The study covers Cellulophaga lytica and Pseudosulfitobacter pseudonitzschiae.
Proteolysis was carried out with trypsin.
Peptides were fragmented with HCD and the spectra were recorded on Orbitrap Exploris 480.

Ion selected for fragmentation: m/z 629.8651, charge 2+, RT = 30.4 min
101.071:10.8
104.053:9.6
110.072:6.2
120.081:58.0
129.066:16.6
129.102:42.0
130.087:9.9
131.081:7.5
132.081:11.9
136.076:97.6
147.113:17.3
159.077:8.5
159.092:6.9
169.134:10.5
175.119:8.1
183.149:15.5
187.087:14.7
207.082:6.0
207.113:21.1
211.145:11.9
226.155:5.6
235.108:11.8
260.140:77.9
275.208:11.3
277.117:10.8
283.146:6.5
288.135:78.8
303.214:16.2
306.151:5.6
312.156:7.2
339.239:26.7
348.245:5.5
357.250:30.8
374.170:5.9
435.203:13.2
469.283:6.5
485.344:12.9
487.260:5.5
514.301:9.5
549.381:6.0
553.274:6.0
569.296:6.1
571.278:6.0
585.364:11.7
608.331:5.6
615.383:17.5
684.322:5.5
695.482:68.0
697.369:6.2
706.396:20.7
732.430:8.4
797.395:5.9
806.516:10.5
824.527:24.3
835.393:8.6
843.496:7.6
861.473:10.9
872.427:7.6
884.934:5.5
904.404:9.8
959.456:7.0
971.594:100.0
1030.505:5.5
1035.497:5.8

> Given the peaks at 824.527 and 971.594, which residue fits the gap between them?
Peak-to-peak difference 147.067; matches phenylalanine (F), residue mass 147.068.

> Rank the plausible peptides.
TWFEPIKPIK
Posterior probability: 0.99

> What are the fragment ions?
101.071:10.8 none
104.053:9.6 none
110.072:6.2 none
120.081:58.0 immonium F
129.066:16.6 none
129.102:42.0 y1-H2O
130.087:9.9 y1-NH3
131.081:7.5 none
132.081:11.9 none
136.076:97.6 none
147.113:17.3 y1
159.077:8.5 none
159.092:6.9 immonium W
169.134:10.5 none
175.119:8.1 none
183.149:15.5 int. PI-CO
187.087:14.7 none
207.082:6.0 none
207.113:21.1 none
211.145:11.9 int. PI
226.155:5.6 int. KP
235.108:11.8 none
260.140:77.9 a2
275.208:11.3 none
277.117:10.8 int. FE
283.146:6.5 none
288.135:78.8 b2
303.214:16.2 none
306.151:5.6 none
312.156:7.2 none
339.239:26.7 y3-H2O
348.245:5.5 y6^2
357.250:30.8 y3
374.170:5.9 int. FEP
435.203:13.2 b3
469.283:6.5 none
485.344:12.9 y4
487.260:5.5 int. FEPI
514.301:9.5 none
549.381:6.0 none
553.274:6.0 none
569.296:6.1 none
571.278:6.0 none
585.364:11.7 none
608.331:5.6 none
615.383:17.5 none
684.322:5.5 none
695.482:68.0 y6
697.369:6.2 none
706.396:20.7 none
732.430:8.4 none
797.395:5.9 none
806.516:10.5 y7-H2O
824.527:24.3 y7
835.393:8.6 none
843.496:7.6 none
861.473:10.9 none
872.427:7.6 none
884.934:5.5 none
904.404:9.8 none
959.456:7.0 none
971.594:100.0 y8
1030.505:5.5 none
1035.497:5.8 none

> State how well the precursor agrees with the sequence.
Theoretical m/z 629.8633; mass error +2.8 ppm.

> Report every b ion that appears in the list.
b2 and b3.

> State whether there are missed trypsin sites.
Zero missed sites.

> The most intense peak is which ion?
m/z 971.594: y8, the last 8 residues (FEPIKPIK), charge 1+.